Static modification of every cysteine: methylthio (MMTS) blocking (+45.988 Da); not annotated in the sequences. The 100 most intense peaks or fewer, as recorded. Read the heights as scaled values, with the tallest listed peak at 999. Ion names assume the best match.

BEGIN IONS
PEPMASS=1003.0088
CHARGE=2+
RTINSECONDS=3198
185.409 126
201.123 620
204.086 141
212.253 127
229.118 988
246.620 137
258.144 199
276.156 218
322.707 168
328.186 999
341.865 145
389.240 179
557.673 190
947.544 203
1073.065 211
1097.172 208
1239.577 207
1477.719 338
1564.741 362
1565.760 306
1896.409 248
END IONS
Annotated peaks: 201.123 [a2] | 229.118 [b2] | 258.144 [y2-H2O] | 276.156 [y2] | 328.186 [b3] | 389.240 [y3] | 1477.719 [y13] | 1564.741 [y14]
ID: DLVLSYDDSGVHTLTIEK
Assignment confidence: 0.90
Other candidates: none
PTMs: none
Chemical formula: C88H141N21O32
Theoretical neutral mass: 2004.0052 Da
Cleavages seen: 6 of 17
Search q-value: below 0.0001
Protein: LOW QUALITY PROTEIN: obscurin-like (LOC103507575, A0A3Q0IPJ2)
Location: 1091-1108
Taxon: Diaphorina citri
Precursor neutral mass: 2004.003 Da

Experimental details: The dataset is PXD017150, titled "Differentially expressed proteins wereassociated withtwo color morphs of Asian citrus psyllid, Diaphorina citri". The biological material was derived from Diaphorina citri. The proteins were cleaved with trypsin. The spectra were recorded on Q Exactive.